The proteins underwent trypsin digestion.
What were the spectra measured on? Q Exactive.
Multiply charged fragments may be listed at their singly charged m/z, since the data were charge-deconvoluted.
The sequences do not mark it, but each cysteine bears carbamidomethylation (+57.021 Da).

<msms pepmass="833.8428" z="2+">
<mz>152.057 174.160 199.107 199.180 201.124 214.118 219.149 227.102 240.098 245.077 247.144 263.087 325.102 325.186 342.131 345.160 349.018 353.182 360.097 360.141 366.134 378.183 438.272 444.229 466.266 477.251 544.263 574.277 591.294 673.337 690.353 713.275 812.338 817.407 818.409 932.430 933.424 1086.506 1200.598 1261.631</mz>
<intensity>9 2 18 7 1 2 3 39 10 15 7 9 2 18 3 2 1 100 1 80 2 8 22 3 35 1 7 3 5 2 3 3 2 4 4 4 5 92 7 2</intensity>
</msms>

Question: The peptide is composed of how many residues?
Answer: Length: 14 residues.

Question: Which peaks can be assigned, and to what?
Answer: a2 219.149, y2-H2O 245.077, b2 247.144, y2 263.087, y3-H2O 342.131, internal MVN 345.160, y3 360.141, b3 378.183, internal VMVN 444.229, b4 477.251, b5 591.294, b6-NH3 673.337

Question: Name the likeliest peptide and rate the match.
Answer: FVMVNVEDDEEPED
How sure: very high, 99%

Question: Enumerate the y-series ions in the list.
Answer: y2 and y3.